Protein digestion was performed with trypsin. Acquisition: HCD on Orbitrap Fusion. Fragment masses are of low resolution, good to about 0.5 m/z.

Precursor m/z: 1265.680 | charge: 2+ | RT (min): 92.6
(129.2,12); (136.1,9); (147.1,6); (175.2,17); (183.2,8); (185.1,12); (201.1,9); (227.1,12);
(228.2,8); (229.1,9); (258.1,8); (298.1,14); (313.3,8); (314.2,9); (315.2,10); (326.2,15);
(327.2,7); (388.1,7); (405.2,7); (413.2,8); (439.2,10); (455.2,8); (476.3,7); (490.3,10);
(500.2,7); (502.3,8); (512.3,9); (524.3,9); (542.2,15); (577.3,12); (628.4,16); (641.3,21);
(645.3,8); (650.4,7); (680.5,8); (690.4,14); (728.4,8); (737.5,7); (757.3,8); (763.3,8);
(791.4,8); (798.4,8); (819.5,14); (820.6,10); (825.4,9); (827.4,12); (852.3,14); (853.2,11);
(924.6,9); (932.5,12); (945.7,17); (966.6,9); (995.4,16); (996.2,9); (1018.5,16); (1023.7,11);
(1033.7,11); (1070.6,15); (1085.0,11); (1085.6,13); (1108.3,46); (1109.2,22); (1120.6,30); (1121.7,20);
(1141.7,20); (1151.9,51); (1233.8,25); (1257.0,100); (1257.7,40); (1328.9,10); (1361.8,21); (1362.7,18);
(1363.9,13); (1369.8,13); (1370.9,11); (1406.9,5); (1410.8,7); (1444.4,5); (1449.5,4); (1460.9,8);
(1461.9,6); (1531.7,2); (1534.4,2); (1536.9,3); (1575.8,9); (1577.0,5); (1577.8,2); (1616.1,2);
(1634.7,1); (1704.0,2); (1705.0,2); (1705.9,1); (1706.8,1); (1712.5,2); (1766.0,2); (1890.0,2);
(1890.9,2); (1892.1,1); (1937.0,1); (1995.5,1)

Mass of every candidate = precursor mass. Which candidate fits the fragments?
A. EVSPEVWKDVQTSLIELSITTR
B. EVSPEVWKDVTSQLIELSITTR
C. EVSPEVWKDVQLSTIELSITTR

Which one? C, EVSPEVWKDVQLSTIELSITTR.

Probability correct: 0.99
Peak identities:
| m/z | ion |
|---|---|
| 175.2 | y1 |
| 201.1 | a2 |
| 229.1 | b2 |
| 258.1 | y2-18 |
| 298.1 | b3-18 |
| 413.2 | b4 |
| 490.3 | y4 |
| 524.3 | b5-18 |
| 542.2 | b5 |
| 577.3 | y5 |
| 641.3 | b6 |
| 690.4 | y6 |
| 819.5 | y7 |
| 827.4 | b7 |
| 932.5 | y8 |
| 945.7 | y16^2 |
| 995.4 | y17^2 |
| 1033.7 | y9 |
| 1070.6 | b9 |
| 1108.3 | y19^2 |
| 1120.6 | y10 |
| 1121.7 | y10 13C |
| 1141.7 | a10 |
| 1151.9 | y20^2 |
| 1233.8 | y11 |
| 1257.0 | prec-18^2 |
| 1361.8 | y12 |
| 1362.7 | y12 13C |
| 1410.8 | b12 |
| 1460.9 | y13 |
| 1461.9 | y13 13C |
| 1575.8 | y14 |
| 1577.0 | y14 13C |
| 1704.0 | y15 |
| 1705.0 | y15 13C |
| 1890.0 | y16 |
| 1890.9 | y16 13C |
| 1937.0 | b17-17 |